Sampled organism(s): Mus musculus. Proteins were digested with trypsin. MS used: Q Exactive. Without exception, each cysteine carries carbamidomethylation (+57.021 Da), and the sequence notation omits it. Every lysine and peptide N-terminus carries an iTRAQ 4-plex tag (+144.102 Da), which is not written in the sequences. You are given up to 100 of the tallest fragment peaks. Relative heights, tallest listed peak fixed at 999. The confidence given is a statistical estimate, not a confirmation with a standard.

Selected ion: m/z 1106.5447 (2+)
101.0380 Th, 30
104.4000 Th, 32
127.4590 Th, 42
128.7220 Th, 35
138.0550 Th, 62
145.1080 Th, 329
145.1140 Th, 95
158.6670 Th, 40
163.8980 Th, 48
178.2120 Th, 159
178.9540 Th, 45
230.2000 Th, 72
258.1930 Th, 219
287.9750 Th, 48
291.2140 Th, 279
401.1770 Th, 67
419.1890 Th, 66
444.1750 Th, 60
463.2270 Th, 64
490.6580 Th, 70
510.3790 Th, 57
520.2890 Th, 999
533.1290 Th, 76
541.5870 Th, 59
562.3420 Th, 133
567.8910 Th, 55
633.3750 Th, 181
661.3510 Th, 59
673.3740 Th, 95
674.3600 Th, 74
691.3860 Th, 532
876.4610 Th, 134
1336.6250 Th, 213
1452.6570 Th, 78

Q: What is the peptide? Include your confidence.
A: IFDLQDWSQEDERDK, 99%

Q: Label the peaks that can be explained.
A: intact tag 145.1080, a1 230.2000, b1 258.1930, y1 291.2140, int. DER 401.1770, b3 520.2890, y3 562.3420, b4 633.3750, y4-18 673.3740, y4-17 674.3600, y4 691.3860, b6 876.4610, y9 1336.6250

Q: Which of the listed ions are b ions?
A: b1, b3, b4 and b6.

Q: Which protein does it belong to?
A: Succinate--CoA ligase [ADP-forming] subunit beta, mitochondrial (Sucla2, Q9Z2I9), residues 288 to 302.

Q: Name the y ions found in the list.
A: y1, y3, y4 and y9.